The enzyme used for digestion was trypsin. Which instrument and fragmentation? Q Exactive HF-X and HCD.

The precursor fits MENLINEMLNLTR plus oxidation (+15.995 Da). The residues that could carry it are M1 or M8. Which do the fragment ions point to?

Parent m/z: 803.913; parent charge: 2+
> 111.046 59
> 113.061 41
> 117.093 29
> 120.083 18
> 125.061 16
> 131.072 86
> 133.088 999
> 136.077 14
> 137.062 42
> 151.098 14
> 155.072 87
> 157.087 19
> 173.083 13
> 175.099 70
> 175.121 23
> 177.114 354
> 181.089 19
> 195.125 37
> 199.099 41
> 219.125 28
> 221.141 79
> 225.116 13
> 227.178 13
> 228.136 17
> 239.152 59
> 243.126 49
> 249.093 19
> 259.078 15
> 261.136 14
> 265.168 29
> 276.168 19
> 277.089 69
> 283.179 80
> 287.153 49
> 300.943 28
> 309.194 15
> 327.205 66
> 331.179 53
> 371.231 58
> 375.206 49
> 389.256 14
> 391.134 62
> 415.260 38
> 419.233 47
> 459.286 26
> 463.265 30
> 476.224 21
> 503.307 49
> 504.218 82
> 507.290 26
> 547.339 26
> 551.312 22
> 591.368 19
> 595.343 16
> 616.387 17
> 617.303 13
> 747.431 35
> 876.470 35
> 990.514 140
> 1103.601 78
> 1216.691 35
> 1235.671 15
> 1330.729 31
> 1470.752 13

A modification at M1 accounts for b4 at 504.218, y8 at 990.514 and y9 at 1103.601, whereas one at M8 does not. Site: M1. Peptide: M(ox)ENLINEMLNLTR.

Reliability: almost certain
Peaks accounted for:
175.121  y1
249.093  a2
259.078  b2-18
276.168  y2
277.089  b2
389.256  y3
391.134  b3
476.224  a4
504.218  b4
616.387  y5
617.303  b5
747.431  y6
876.470  y7
990.514  y8
1103.601  y9
1216.691  y10
1330.729  y11